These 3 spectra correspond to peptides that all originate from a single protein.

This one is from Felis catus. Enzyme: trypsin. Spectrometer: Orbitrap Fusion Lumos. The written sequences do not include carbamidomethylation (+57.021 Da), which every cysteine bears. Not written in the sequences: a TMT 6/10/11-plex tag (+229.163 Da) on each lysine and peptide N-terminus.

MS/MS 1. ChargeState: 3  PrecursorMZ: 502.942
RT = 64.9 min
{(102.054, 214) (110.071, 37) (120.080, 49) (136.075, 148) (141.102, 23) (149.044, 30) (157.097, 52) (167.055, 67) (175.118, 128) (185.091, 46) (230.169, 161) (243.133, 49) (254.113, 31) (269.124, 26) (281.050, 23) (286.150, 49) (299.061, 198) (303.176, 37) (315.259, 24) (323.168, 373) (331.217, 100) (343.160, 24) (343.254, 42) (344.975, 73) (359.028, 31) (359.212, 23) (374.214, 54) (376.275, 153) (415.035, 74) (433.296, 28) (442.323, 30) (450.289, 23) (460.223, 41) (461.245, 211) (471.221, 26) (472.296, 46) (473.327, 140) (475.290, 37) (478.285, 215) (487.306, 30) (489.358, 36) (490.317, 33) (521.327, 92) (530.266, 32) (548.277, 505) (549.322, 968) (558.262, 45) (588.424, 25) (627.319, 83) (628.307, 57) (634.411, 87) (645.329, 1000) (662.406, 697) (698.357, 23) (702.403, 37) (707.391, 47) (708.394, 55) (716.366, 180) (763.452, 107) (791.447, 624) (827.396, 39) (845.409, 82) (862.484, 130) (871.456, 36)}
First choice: TFALEAPSSAQR
Match probability: 99%
Fragment annotation:
{(102.054, 214)[imm E] (110.071, 37)[?] (120.080, 49)[imm F] (136.075, 148)[?] (141.102, 23)[?] (149.044, 30)[?] (157.097, 52)[PS-CO internal] (167.055, 67)[?] (175.118, 128)[y1] (185.091, 46)[PS internal] (230.169, 161)[intact tag] (243.133, 49)[LE internal] (254.113, 31)[?] (269.124, 26)[?] (281.050, 23)[?] (286.150, 49)[y2-NH3] (299.061, 198)[?] (303.176, 37)[y2] (315.259, 24)[?] (323.168, 373)[y6++] (331.217, 100)[b1] (343.160, 24)[APSS internal] (343.254, 42)[?] (344.975, 73)[?] (359.028, 31)[?] (359.212, 23)[?] (374.214, 54)[y3] (376.275, 153)[?] (415.035, 74)[?] (433.296, 28)[?] (442.323, 30)[?] (450.289, 23)[a2] (460.223, 41)[?] (461.245, 211)[y4] (471.221, 26)[PSSAQ internal] (472.296, 46)[?] (473.327, 140)[?] (475.290, 37)[?] (478.285, 215)[b2] (487.306, 30)[?] (489.358, 36)[?] (490.317, 33)[?] (521.327, 92)[a3] (530.266, 32)[y5-H2O] (548.277, 505)[y5] (549.322, 968)[b3] (558.262, 45)[?] (588.424, 25)[?] (627.319, 83)[y6-H2O] (628.307, 57)[y6-NH3] (634.411, 87)[a4] (645.329, 1000)[y6] (662.406, 697)[b4] (698.357, 23)[y7-H2O] (702.403, 37)[?] (707.391, 47)[?] (708.394, 55)[?] (716.366, 180)[y7] (763.452, 107)[a5] (791.447, 624)[b5] (827.396, 39)[y8-H2O] (845.409, 82)[y8] (862.484, 130)[b6] (871.456, 36)[?]}

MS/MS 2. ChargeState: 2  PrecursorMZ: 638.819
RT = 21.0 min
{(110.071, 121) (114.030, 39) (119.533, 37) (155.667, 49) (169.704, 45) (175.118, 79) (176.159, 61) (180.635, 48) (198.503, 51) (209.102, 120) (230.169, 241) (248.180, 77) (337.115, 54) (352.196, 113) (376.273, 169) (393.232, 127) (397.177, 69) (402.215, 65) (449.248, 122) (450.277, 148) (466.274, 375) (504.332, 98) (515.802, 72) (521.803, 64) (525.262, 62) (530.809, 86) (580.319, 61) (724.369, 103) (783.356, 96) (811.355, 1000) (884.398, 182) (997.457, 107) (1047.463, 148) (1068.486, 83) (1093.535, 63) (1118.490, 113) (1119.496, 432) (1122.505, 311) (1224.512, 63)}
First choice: YCGSNPPPR
Match probability: 99%
Fragment annotation:
{(110.071, 121)[?] (114.030, 39)[?] (119.533, 37)[?] (155.667, 49)[?] (169.704, 45)[?] (175.118, 79)[y1] (176.159, 61)[?] (180.635, 48)[?] (198.503, 51)[?] (209.102, 120)[?] (230.169, 241)[intact tag] (248.180, 77)[?] (337.115, 54)[?] (352.196, 113)[y3-NH3] (376.273, 169)[?] (393.232, 127)[b1] (397.177, 69)[?] (402.215, 65)[?] (449.248, 122)[y4-NH3] (450.277, 148)[?] (466.274, 375)[y4] (504.332, 98)[?] (515.802, 72)[?] (521.803, 64)[?] (525.262, 62)[a2] (530.809, 86)[?] (580.319, 61)[y5] (724.369, 103)[y7] (783.356, 96)[a5] (811.355, 1000)[b5] (884.398, 182)[y8] (997.457, 107)[?] (1047.463, 148)[?] (1068.486, 83)[?] (1093.535, 63)[?] (1118.490, 113)[?] (1119.496, 432)[?] (1122.505, 311)[?] (1224.512, 63)[?]}

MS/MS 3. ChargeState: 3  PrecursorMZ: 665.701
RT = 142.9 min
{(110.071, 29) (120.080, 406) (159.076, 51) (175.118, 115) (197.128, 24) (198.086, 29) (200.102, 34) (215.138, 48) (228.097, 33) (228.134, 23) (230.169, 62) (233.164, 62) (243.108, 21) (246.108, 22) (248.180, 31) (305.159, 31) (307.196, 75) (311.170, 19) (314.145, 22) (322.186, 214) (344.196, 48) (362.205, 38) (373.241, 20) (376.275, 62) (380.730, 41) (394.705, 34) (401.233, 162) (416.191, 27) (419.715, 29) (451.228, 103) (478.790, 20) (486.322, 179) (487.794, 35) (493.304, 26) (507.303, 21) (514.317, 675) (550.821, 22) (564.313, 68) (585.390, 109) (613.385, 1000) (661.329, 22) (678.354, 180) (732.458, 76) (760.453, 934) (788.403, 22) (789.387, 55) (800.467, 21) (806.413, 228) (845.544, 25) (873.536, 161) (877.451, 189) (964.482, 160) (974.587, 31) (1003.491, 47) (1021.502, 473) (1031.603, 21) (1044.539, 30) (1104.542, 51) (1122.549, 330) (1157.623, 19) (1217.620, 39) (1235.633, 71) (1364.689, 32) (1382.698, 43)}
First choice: GNLVFLTGSAQNIEFR
Match probability: 99%
Fragment annotation:
{(110.071, 29)[?] (120.080, 406)[imm F] (159.076, 51)[TG internal] (175.118, 115)[y1] (197.128, 24)[LT-H2O internal] (198.086, 29)[?] (200.102, 34)[AQ internal] (215.138, 48)[LT internal] (228.097, 33)[TGS-H2O internal] (228.134, 23)[NL internal] (230.169, 62)[intact tag] (233.164, 62)[?] (243.108, 21)[QN internal] (246.108, 22)[TGS internal] (248.180, 31)[?] (305.159, 31)[y2-NH3] (307.196, 75)[?] (311.170, 19)[?] (314.145, 22)[AQN internal] (322.186, 214)[y2] (344.196, 48)[FLT-H2O internal] (362.205, 38)[FLT internal] (373.241, 20)[a2] (376.275, 62)[?] (380.730, 41)[?] (394.705, 34)[y6-H2O++] (401.233, 162)[b2] (416.191, 27)[?] (419.715, 29)[?] (451.228, 103)[y3] (478.790, 20)[?] (486.322, 179)[a3] (487.794, 35)[?] (493.304, 26)[?] (507.303, 21)[?] (514.317, 675)[b3] (550.821, 22)[?] (564.313, 68)[y4] (585.390, 109)[a4] (613.385, 1000)[b4] (661.329, 22)[y5-NH3] (678.354, 180)[y5] (732.458, 76)[a5] (760.453, 934)[b5] (788.403, 22)[y6-H2O] (789.387, 55)[y6-NH3] (800.467, 21)[?] (806.413, 228)[y6] (845.544, 25)[a6] (873.536, 161)[b6] (877.451, 189)[y7] (964.482, 160)[y8] (974.587, 31)[b7] (1003.491, 47)[y9-H2O] (1021.502, 473)[y9] (1031.603, 21)[b8] (1044.539, 30)[?] (1104.542, 51)[y10-H2O] (1122.549, 330)[y10] (1157.623, 19)[?] (1217.620, 39)[y11-H2O] (1235.633, 71)[y11] (1364.689, 32)[y12-H2O] (1382.698, 43)[y12]}

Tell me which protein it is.
Cubilin (CUBN, A0ABI7YTC7).